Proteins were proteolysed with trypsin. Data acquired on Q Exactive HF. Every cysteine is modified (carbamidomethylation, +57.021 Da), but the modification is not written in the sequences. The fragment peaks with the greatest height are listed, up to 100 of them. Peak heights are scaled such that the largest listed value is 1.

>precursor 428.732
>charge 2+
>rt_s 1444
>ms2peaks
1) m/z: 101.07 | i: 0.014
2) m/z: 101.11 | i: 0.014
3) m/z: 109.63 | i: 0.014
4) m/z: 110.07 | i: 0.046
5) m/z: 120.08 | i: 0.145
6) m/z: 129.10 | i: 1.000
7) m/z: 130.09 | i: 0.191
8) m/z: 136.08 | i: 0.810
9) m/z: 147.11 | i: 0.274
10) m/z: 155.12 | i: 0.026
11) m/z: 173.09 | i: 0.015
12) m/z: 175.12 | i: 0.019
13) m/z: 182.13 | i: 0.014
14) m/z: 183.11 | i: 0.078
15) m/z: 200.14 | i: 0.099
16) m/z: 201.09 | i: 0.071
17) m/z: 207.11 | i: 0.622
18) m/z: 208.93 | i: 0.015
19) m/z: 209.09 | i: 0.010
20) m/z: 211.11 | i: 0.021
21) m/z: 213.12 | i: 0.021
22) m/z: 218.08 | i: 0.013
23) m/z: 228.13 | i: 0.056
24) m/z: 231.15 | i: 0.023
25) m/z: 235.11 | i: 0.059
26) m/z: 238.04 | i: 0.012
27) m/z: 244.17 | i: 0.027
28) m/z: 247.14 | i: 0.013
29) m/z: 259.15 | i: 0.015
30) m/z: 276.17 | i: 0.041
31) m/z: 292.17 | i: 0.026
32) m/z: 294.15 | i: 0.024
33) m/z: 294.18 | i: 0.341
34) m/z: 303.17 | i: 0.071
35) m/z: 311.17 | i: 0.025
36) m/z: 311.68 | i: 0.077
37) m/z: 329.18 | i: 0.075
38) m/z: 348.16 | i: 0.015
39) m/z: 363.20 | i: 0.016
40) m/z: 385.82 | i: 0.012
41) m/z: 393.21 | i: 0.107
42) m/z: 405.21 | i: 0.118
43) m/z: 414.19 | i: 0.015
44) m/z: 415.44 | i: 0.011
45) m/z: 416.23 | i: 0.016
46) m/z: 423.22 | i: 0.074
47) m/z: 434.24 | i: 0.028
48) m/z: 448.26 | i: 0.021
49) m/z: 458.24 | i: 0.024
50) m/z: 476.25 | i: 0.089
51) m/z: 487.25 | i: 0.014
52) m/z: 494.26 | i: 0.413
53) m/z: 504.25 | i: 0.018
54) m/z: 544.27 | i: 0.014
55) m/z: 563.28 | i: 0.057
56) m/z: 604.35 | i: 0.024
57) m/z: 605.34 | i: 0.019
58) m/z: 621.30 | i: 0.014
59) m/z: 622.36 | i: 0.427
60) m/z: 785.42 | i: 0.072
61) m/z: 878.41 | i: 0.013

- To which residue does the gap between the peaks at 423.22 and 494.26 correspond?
  The two peaks differ by 71.04; this matches alanine (A), residue mass 71.04.

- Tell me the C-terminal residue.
  Lysine (K).

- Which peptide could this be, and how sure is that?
  * AYKAEFK | near certain

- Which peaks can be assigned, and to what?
  101.11: Imm-K
120.08: Imm-F
129.10: y1-18
130.09: y1-17
136.08: Imm-Y
147.11: y1
173.09: internal-AE-28
200.14: internal-KA
201.09: internal-AE
207.11: a2
235.11: b2
276.17: y2-18
292.17: internal-YK
294.18: y2
303.17: y5-17^2+
311.17: internal-KAE-18
311.68: y5^2+
329.18: internal-KAE
348.16: internal-AEF
363.20: b3
393.21: y6^2+
405.21: y3-18
416.23: b4-18
423.22: y3
434.24: b4
476.25: y4-18
494.26: y4
563.28: b5
604.35: y5-18
622.36: y5
785.42: y6

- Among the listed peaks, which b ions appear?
  b2, b3, b4 and b5.

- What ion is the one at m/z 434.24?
  At m/z 434.24: b4, corresponding to the first 4 residues (AYKA), charge 1+.

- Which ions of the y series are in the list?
  y1, y2, y3, y4, y5 and y6.